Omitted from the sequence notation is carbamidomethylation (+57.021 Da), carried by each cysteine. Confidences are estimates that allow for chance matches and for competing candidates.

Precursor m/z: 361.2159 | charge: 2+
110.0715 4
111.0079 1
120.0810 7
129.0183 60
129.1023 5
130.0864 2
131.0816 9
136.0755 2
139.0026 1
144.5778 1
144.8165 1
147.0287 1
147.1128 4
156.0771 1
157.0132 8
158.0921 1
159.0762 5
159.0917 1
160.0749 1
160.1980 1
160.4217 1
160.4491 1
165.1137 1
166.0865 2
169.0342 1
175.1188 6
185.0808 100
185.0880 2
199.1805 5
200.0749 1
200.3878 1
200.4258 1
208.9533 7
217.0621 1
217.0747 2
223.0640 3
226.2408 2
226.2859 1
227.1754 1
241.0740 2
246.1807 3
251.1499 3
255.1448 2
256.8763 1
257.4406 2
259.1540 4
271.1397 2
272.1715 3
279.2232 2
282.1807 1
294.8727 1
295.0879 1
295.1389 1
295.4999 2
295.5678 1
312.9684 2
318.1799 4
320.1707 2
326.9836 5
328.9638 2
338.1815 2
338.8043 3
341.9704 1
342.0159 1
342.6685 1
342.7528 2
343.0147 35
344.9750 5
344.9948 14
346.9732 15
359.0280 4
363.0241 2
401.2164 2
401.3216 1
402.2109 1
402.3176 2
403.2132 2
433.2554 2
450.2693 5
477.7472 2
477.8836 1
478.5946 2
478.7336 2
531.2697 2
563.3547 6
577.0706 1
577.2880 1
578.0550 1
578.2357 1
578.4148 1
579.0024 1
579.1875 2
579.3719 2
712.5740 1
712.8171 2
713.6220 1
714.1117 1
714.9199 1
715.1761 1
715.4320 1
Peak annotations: 120.0810 [imm. F] | 129.1023 [y1-H2O] | 130.0864 [y1-NH3] | 131.0816 [a2] | 147.1128 [y1] | 159.0762 [b2] | 246.1807 [y2] | 282.1807 [y5^2+] | 450.2693 [y4] | 563.3547 [y5]
Candidate sequences: {"SALGFVK": "80%"}

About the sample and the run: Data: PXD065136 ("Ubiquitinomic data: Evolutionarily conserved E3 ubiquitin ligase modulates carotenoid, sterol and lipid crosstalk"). Sample origin: Phaffia rhodozyma. Experimental condition: strain: CBS 6938; genotype: wild type; material: cells; time: 12 h culture; extract: K-ε-GG ubiquitin remnant peptide enrichment. Enzyme used for proteolysis: trypsin. The spectra come from Q Exactive HF-X, and fragmentation was by HCD.